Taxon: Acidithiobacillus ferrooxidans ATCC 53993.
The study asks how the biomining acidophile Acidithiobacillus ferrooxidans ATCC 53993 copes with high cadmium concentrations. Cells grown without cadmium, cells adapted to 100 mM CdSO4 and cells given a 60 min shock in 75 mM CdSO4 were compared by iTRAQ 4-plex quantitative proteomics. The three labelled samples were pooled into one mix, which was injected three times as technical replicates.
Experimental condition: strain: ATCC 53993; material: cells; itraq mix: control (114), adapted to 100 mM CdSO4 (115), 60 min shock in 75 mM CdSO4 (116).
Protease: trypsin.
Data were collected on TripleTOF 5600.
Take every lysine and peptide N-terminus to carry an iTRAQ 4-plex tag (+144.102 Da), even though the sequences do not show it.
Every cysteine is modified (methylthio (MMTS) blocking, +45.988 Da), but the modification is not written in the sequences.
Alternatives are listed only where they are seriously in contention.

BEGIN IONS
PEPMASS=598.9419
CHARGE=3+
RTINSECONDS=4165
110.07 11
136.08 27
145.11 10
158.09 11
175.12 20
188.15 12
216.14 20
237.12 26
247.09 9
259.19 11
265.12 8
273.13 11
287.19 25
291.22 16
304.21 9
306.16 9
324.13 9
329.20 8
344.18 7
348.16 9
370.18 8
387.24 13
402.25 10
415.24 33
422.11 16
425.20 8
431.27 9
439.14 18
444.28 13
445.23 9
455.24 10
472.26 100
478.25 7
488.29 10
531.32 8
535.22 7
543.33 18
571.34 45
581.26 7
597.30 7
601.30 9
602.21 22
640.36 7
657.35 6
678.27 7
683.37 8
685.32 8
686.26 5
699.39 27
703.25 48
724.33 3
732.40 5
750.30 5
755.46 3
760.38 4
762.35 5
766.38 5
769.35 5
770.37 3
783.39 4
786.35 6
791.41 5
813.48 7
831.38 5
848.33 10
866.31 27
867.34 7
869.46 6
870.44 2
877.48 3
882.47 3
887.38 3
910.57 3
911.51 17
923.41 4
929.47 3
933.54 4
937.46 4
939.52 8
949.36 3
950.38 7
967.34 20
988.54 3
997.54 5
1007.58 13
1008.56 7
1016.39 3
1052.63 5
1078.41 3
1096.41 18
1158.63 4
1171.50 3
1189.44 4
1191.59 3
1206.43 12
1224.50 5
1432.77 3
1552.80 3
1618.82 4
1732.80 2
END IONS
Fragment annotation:
mz,ion
175.12,y1
439.14,y3
602.21,y4
703.25,y5
1096.41,y8
287.19,b2
415.24,b3
472.26,b4
571.34,b5
699.39,b6
422.11,y3-NH3
949.36,y7-H2O
188.15,a1
259.19,a2
Rank 1: AAQGVQETYTYCDR
Est. probability: 90%
Calculated monoisotopic mass: 1793.7835 Da; Error: +11.4 ppm; Matched intensity: 37%; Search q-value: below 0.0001; Observed mass: 1793.804 Da; Order not fixed by the main ion series: A1-A2, E7-Y9, C12-D13